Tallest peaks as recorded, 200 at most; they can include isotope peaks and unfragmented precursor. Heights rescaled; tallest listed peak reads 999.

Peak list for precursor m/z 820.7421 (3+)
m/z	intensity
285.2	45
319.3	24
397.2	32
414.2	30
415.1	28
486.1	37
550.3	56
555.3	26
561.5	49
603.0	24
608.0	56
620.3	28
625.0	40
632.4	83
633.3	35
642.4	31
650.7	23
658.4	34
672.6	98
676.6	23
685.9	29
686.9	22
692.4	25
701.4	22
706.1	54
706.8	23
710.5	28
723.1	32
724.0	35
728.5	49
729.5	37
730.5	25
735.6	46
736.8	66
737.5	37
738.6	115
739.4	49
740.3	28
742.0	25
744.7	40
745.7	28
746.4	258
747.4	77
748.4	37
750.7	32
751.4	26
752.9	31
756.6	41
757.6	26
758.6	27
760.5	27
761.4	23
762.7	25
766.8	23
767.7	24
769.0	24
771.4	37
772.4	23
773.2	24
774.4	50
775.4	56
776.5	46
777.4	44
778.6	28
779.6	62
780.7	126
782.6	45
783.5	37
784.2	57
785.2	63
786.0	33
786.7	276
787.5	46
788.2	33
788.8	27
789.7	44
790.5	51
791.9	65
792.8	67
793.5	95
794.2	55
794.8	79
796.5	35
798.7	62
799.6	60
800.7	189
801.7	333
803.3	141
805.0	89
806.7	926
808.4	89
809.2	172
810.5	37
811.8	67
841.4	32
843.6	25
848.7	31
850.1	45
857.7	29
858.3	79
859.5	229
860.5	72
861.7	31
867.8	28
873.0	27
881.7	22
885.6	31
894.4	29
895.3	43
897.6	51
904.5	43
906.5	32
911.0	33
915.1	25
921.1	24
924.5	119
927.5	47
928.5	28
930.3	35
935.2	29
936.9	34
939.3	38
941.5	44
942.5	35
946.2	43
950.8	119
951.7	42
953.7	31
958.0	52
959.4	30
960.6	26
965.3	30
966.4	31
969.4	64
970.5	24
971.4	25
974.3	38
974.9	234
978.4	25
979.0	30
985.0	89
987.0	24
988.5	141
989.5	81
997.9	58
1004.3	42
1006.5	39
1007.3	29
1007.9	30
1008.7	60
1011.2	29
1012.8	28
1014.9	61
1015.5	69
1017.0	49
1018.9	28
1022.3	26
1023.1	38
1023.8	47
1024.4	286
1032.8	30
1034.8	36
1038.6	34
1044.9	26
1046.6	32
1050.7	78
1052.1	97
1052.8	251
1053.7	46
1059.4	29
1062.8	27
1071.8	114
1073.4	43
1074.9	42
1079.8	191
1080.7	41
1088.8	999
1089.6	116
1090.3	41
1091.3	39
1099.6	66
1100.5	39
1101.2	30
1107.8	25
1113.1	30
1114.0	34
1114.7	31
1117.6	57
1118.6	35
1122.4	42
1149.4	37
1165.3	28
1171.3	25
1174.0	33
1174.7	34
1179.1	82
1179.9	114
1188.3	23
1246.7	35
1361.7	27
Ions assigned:
b2	285.2
y6	632.4
y6 13C	633.3
b11^2 or y12-H2O^2	672.6
y7	746.4
y7 13C	747.4
b13^2	801.7
y8	859.5
y8 13C	860.5
b16^2	950.8
y17^2	974.9
y9	988.5
y9 13C	989.5
y18^2	1024.4
b18^2	1071.8
y19^2	1088.8
y10	1117.6
y10 13C	1118.6
y12	1361.7
ID: [+43.0058]-IKEVTERAEDEEEINAELTAK (0.65); alternatively IK[+43.0058]EVTERAEDEEEINAELTAK (0.20); alternatively another sequence or form (0.15)
Neutral mass: 2459.204 Da

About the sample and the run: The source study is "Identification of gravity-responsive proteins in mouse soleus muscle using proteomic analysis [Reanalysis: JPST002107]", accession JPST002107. Taxon: Mus musculus. Sample conditions: strain: C57BL/6J; material: soleus muscle; treatment: hypergravity. Enzyme used for proteolysis: trypsin. Analysis was carried out on LTQ Orbitrap Elite. Fragment masses are of low resolution, good to about 0.5 m/z.